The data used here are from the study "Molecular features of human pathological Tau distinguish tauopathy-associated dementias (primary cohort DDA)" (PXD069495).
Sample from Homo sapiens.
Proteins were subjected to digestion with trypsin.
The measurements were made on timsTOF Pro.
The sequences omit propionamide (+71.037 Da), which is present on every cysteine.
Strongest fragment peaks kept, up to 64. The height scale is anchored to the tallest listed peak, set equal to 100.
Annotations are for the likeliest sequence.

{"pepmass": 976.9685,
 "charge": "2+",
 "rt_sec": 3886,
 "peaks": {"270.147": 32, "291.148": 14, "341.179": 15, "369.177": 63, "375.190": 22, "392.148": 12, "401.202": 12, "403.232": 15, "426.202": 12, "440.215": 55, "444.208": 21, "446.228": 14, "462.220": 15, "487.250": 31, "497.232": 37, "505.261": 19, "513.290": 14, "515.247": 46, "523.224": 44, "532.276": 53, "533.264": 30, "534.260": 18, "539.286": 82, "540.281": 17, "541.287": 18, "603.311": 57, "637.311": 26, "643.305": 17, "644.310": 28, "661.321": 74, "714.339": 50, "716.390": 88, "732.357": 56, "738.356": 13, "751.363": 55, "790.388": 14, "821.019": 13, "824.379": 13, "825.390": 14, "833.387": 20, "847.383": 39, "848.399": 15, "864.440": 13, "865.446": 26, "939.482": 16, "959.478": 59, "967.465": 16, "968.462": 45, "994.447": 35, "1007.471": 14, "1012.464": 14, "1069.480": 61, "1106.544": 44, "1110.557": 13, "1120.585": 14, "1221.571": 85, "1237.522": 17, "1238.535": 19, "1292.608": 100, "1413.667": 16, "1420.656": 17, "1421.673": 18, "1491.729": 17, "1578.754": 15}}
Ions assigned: y3 403.232 | y4 532.276 | y5 603.311 | y6 716.390 | y8 959.478 | y9 1106.544 | y10 1221.571 | y11 1292.608 | y12 1420.656 | y13 1491.729 | y14 1578.754 | y15^2 833.387 | b4 375.190 | b5 462.220 | b6 533.264 | b7 661.321 | b8 732.357 | b9 847.383 | b10 994.447 | b12 1237.522 | b14 1421.673 | y15-18^2 824.379 | b3-18 270.147 | b5-18 444.208 | b6-18 515.247 | b7-18 643.305 | b8-18 714.339 | a6 505.261 | p-17^2 968.462 | b12 13C 1238.535
Candidates, best first:
1) SSLSSAQADFNQ(+0.98)LAELDR (prob. 55%)
2) SSLSSAQADFN(+0.98)QLAELDR (prob. 40%)
Measured neutral mass: 1951.922 Da